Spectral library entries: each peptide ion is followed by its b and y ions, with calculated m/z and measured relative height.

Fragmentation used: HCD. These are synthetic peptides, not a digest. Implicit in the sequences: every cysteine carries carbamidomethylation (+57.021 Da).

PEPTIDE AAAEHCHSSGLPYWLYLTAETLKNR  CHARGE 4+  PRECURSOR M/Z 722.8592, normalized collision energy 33
143.081 24 (b2)
175.119 12 (y1)
214.119 8 (b3)
289.162 14 (y2)
316.198 6 (y5++)
343.161 3 (b4)
380.719 7 (y6++)
389.158 14 (b7++)
416.238 15 (y7++)
417.257 21 (y3)
432.674 14 (b8++)
461.203 2 (b13+++)
466.762 29 (y8++)
476.191 10 (b9++)
480.220 7 (b5)
504.701 67 (b10++)
523.304 23 (y9++)
530.341 17 (y4)
560.924 3 (b15+++)
561.243 56 (b11++)
589.986 30 (y14+++)
604.835 50 (y10++)
609.770 24 (b12++)
631.389 40 (y5)
640.251 7 (b6)
661.377 33 (y11++)
691.301 61 (b13++)
754.417 58 (y12++)
760.431 46 (y6)
777.310 13 (b7)
784.341 46 (b14++)
831.468 56 (y7)
835.949 20 (y13++)
840.883 38 (b15++)
849.425 5 (y21+++)
864.342 5 (b8)
884.475 65 (y14++)
916.118 3 (y23+++)
922.415 8 (b16++)
932.516 100 (y8)
1008.395 16 (b10)
1013.044 5 (y17++)
1045.600 48 (y9)
1121.479 46 (b11)
1208.663 40 (y10)
1321.747 17 (y11)
1381.595 4 (b13)
1507.827 5 (y12)

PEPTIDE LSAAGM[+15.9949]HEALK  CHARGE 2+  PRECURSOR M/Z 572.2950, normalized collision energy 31
147.113 30 (y1)
201.123 31 (b2)
260.197 11 (y2)
272.160 18 (b3)
331.234 13 (y3)
343.198 5 (b4)
372.689 2 (y6++)
400.219 1 (b5)
401.200 16 (y7++)
407.182 1 (b8++)
436.718 48 (y8++)
442.700 2 (b9++)
460.277 11 (y4)
472.237 74 (y9++)
515.753 100 (y10++)
547.254 1 (b6)
597.336 20 (y5)
744.371 8 (y6)
801.392 54 (y7)
813.356 6 (b8)
872.429 46 (y8)
884.393 20 (b9)
943.467 43 (y9)
997.477 9 (b10)
1030.499 30 (y10)

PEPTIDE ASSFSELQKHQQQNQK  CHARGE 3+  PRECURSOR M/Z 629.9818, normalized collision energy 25
147.113 12 (y1)
159.076 29 (b2)
455.728 12 (y7++)
622.307 17 (b11++)
640.347 14 (y10++)
704.868 27 (y11++)
748.384 82 (y12++)
773.390 17 (y6)
821.918 53 (y13++)
865.434 100 (y14++)
908.950 21 (y15++)

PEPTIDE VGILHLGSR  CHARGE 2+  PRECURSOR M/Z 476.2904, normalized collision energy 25
157.097 5 (b2)
175.119 3 (y1)
262.151 3 (y2)
270.181 44 (b3)
285.161 30 (y5++)
319.172 34 (y3)
341.703 52 (y6++)
383.265 7 (b4)
398.245 35 (y7++)
426.756 85 (y8++)
432.257 47 (y4)
520.324 20 (b5)
569.315 100 (y5)
633.408 17 (b6)
682.399 55 (y6)
690.430 2 (b7)
777.462 1 (b8)
795.484 8 (y7)
852.505 10 (y8)

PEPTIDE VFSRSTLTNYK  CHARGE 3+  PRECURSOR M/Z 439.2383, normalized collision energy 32
147.113 24 (y1)
247.144 6 (b2)
263.137 1 (y4++)
310.176 25 (y2)
424.219 8 (y3)
491.769 1 (y8++)
525.267 12 (y4)
535.285 67 (y9++)
608.820 100 (y10++)
638.351 4 (y5)
678.357 4 (b6)
739.398 1 (y6)
791.441 1 (b7)
826.430 4 (y7)

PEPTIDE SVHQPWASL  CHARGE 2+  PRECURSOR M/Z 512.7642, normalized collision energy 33
110.071 12 (imm(H))
132.102 55 (y1)
187.108 3 (b2)
219.134 100 (y2)
290.171 4 (y3)
324.167 30 (b3)
368.182 13 (b6++)
403.701 12 (b7++)
447.217 4 (b8++)
452.225 92 (b4)
549.278 12 (b5)
573.303 4 (y5)
735.357 19 (b6)
806.394 27 (b7)
893.426 7 (b8)

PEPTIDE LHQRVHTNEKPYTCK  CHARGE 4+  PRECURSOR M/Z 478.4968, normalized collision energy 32
147.113 14 (y1)
251.150 53 (b2)
307.143 22 (y2)
334.657 81 (y5++)
386.222 11 (b6++)
408.191 28 (y3)
415.227 7 (b10+++)
493.768 21 (b8++)
554.279 62 (y13+++)
558.289 57 (b9++)
571.254 42 (y4)
599.965 57 (y14+++)
622.336 24 (b10++)
639.301 13 (y10++)
668.307 100 (y5)
771.437 9 (b6)

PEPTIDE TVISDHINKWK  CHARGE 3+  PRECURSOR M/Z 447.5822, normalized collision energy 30
147.113 48 (y1)
201.123 49 (b2)
288.169 3 (y4++)
333.192 22 (y2)
413.240 36 (y6++)
461.287 7 (y3)
470.754 10 (y7++)
514.270 57 (y8++)
570.812 100 (y9++)
575.330 12 (y4)
620.346 8 (y10++)
688.414 15 (y5)
825.473 4 (y6)
940.500 3 (y7)
1027.532 10 (y8)